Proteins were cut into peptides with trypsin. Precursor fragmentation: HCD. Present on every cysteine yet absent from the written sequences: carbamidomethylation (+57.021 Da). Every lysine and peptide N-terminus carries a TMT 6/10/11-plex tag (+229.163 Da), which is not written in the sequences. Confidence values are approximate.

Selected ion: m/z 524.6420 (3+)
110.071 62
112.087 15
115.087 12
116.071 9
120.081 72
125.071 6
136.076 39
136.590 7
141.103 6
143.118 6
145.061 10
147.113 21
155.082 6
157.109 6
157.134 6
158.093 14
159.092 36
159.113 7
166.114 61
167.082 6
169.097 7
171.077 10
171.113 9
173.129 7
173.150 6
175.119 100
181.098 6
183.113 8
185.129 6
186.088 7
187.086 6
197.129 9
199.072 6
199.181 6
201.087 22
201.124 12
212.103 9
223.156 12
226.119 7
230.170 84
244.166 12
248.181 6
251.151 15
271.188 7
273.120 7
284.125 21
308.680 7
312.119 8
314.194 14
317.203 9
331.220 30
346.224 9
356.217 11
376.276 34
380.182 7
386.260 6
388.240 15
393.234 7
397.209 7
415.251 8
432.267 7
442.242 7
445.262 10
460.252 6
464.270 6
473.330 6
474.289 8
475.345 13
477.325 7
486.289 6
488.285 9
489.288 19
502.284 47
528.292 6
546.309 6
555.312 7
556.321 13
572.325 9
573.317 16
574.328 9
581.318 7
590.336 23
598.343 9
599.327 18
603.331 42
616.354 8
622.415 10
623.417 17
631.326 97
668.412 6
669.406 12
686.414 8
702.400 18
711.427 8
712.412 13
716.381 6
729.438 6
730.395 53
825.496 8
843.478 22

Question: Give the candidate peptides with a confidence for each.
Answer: TGNEVLIAVDRR
How sure: very strong

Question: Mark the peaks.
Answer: 175.119 = y1; 166.114 = y2(2+); 616.354 = y5; 308.680 = y5(2+); 729.438 = y6; 331.220 = b1; 388.240 = b2; 502.284 = b3; 631.326 = b4; 730.395 = b5; 843.478 = b6; 157.109 = y1-H2O; 158.093 = y1-NH3; 314.194 = y2-NH3; 528.292 = y4-NH3; 598.343 = y5-H2O; 599.327 = y5-NH3; 711.427 = y6-H2O; 712.412 = y6-NH3; 356.217 = y6-H2O(2+); 825.496 = y7-NH3; 474.289 = a3; 603.331 = a4; 702.400 = a5; 442.242 = int AVDR; 112.087 = immonium R-NH3; 230.170 = whole tag

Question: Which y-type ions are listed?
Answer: y1, y2, y5 and y6.

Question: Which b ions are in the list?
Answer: b1, b2, b3, b4, b5 and b6.